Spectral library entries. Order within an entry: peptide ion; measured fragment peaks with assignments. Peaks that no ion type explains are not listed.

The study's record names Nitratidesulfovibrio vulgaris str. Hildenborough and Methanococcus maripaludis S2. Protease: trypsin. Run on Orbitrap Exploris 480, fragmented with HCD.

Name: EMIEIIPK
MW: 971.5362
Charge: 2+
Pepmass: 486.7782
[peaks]
Masse 101.107, Int. 1 imm K
Masse 102.055, Int. 9 a1
Masse 104.053, Int. 2 imm M
Masse 129.102, Int. 9 y1-H2O
Masse 130.087, Int. 4 y1-NH3
Masse 147.113, Int. 12 y1
Masse 183.150, Int. 2 IP-CO internal
Masse 199.181, Int. 2 II-CO internal
Masse 211.144, Int. 3 IP internal
Masse 215.139, Int. 6 IE-CO internal
Masse 226.155, Int. 9 y2-H2O
Masse 227.177, Int. 2 II internal
Masse 233.096, Int. 22 a2
Masse 243.134, Int. 27 IE internal
Masse 244.166, Int. 100 y2
Masse 261.091, Int. 8 b2
Masse 339.241, Int. 1 y3-H2O
Masse 356.164, Int. 15 b3-H2O
Masse 356.219, Int. 17 IEI internal
Masse 356.735, Int. 4 y6++
Masse 357.251, Int. 30 y3
Masse 374.175, Int. 3 b3
Masse 469.304, Int. 3 IEII internal
Masse 470.335, Int. 14 y4
Masse 503.216, Int. 3 b4
Masse 581.370, Int. 7 y5-H2O
Masse 598.287, Int. 2 b5-H2O
Masse 599.378, Int. 35 y5
Masse 712.461, Int. 24 y6
Estimated confidence: high, 99%

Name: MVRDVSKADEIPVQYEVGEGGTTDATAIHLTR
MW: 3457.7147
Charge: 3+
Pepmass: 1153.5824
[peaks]
Masse 175.120, Int. 10 y1
Masse 276.167, Int. 11 y2
Masse 325.188, Int. 31 PVQ internal
Masse 389.252, Int. 20 y3
Masse 488.250, Int. 12 PVQY internal
Masse 502.251, Int. 13 b4
Masse 526.310, Int. 51 y4
Masse 601.316, Int. 18 b5
Masse 617.293, Int. 24 PVQYE internal
Masse 622.819, Int. 20 b11++
Masse 639.395, Int. 16 y5
Masse 657.347, Int. 10 y13++
Masse 688.350, Int. 15 b6
Masse 710.429, Int. 17 y6
Masse 716.364, Int. 16 PVQYEV internal
Masse 720.880, Int. 19 b13++
Masse 750.378, Int. 14 y15++
Masse 784.910, Int. 21 b14++
Masse 785.414, Int. 24 b14++ 13C
Masse 799.913, Int. 13 y16++
Masse 811.485, Int. 12 y7
Masse 816.443, Int. 15 b7
Masse 866.443, Int. 16 b15++
Masse 882.516, Int. 30 y8
Masse 930.969, Int. 32 b16++
Masse 931.464, Int. 53 b16++ 13C
Masse 980.502, Int. 31 b17++
Masse 981.000, Int. 50 b17++ 13C
Masse 997.540, Int. 18 y9
Masse 1002.509, Int. 23 b9
Masse 1073.540, Int. 15 b19++
Masse 1098.589, Int. 25 y10
Masse 1108.063, Int. 57 y21++
Masse 1108.556, Int. 100 y21++ 13C
Masse 1131.550, Int. 31 b10
Masse 1147.912, Int. 56 precursor-NH3+++
Masse 1199.649, Int. 13 y11
Masse 1216.643, Int. 16 a11
Masse 1244.635, Int. 98 b11
Masse 1256.658, Int. 16 y12
Masse 1313.682, Int. 56 y13
Masse 1442.716, Int. 20 y14
Masse 1499.744, Int. 67 y15
Masse 1598.823, Int. 17 y16
Masse 1599.826, Int. 21 y16 13C
Estimated confidence: high, 98%

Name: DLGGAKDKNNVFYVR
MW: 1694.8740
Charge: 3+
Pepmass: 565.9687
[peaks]
Masse 136.076, Int. 8 imm Y
Masse 175.120, Int. 17 y1
Masse 201.124, Int. 100 a2
Masse 229.119, Int. 17 b2
Masse 437.253, Int. 22 y3
Masse 489.931, Int. 11 y13+++
Masse 527.623, Int. 6 y14+++
Masse 556.792, Int. 5 b11++
Masse 584.322, Int. 77 y4
Masse 641.849, Int. 8 y10++
Masse 683.387, Int. 14 y5
Masse 705.878, Int. 11 y12++
Masse 725.878, Int. 23 y13-NH3++
Masse 734.392, Int. 90 y13++
Masse 785.407, Int. 7 b8
Masse 797.438, Int. 13 y6
Masse 911.480, Int. 10 y7
Masse 1039.574, Int. 9 y8
Masse 1154.593, Int. 9 y9
Estimated confidence: high, 99%

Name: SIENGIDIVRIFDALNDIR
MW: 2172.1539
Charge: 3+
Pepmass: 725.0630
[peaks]
Masse 102.056, Int. 3 imm E
Masse 120.081, Int. 5 imm F
Masse 173.129, Int. 100 a2
Masse 175.119, Int. 5 y1
Masse 201.124, Int. 26 b2
Masse 215.140, Int. 2 IE-CO internal
Masse 226.082, Int. 4 EN-H2O internal
Masse 243.136, Int. 2 IE internal
Masse 244.093, Int. 2 EN internal
Masse 283.106, Int. 2 ENG-H2O internal
Masse 288.203, Int. 46 y2
Masse 301.115, Int. 3 ENG internal
Masse 330.166, Int. 5 b3
Masse 484.204, Int. 2 b5-NH3
Masse 501.232, Int. 3 b5
Masse 517.272, Int. 3 y4
Masse 616.841, Int. 4 y10++
Masse 630.361, Int. 2 y5
Masse 666.376, Int. 7 y11++
Masse 701.396, Int. 20 y6
Masse 722.917, Int. 13 y12++
Masse 780.433, Int. 35 y13++
Masse 816.422, Int. 6 y7
Masse 836.973, Int. 9 y14++
Masse 865.487, Int. 27 y15++
Masse 913.990, Int. 7 y16-NH3++
Masse 922.509, Int. 42 y16++
Masse 963.493, Int. 3 y8
Masse 978.024, Int. 15 y17-H2O++
Masse 978.519, Int. 29 y17-NH3++
Masse 987.029, Int. 70 y17++
Masse 1076.582, Int. 2 y9
Estimated confidence: high, 99%